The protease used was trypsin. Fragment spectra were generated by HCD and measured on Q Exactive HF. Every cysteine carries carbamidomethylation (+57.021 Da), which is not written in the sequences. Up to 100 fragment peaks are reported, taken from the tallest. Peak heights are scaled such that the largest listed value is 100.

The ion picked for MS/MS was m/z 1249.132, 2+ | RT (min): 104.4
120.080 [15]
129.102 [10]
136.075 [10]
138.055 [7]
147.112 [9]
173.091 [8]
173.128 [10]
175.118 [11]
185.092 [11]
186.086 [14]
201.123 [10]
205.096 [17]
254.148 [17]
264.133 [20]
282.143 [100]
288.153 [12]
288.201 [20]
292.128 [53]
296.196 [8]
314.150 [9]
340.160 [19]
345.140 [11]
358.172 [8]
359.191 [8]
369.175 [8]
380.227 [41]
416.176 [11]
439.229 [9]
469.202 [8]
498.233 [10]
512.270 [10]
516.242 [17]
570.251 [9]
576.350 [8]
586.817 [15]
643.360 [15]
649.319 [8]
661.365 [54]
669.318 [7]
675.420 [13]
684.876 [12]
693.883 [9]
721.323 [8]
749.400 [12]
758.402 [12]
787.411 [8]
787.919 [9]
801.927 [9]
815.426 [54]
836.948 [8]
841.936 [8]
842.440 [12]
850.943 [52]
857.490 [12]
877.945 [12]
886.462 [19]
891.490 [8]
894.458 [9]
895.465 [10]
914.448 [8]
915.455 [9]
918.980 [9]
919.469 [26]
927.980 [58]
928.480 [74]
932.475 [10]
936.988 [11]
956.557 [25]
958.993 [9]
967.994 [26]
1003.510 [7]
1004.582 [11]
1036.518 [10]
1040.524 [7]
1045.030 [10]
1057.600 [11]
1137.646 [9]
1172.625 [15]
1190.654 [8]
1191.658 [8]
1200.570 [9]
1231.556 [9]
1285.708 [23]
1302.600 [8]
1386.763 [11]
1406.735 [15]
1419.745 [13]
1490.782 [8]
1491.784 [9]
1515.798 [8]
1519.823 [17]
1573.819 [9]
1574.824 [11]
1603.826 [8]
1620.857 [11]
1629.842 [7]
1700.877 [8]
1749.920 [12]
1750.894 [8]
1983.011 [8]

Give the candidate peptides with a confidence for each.
FSPPSPPGKPVVTDITENAATVSW
ID confidence: near certain
Other possibilities: n/a

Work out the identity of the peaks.
y1 205.096, y2 292.128, y17 2+ 894.458, b5 516.242, b9 895.465, b12 1190.654, b14 1406.735, b15 1519.823, b16 1620.857, b18 2+ 932.475, b19 2+ 967.994, b20 2+ 1003.510, b3-H2O 314.150, b5-H2O 498.233, b16-NH3 1603.826, b16-H2O 2+ 801.927, b19-H2O 2+ 958.993, b21-H2O 2+ 1045.030, internal-SPP-H2O 264.133, internal-SPP 282.143, internal-TVS 288.153, internal-PVV 296.196, internal-TEN 345.140, internal-NAAT 358.172, internal-ATVS 359.191, internal-SPPS 369.175, internal-PPGK 380.227, internal-TENA 416.176, internal-PVVTD 512.270, internal-PPGKPV 576.350, imm F 120.080, b12 isotope 1191.658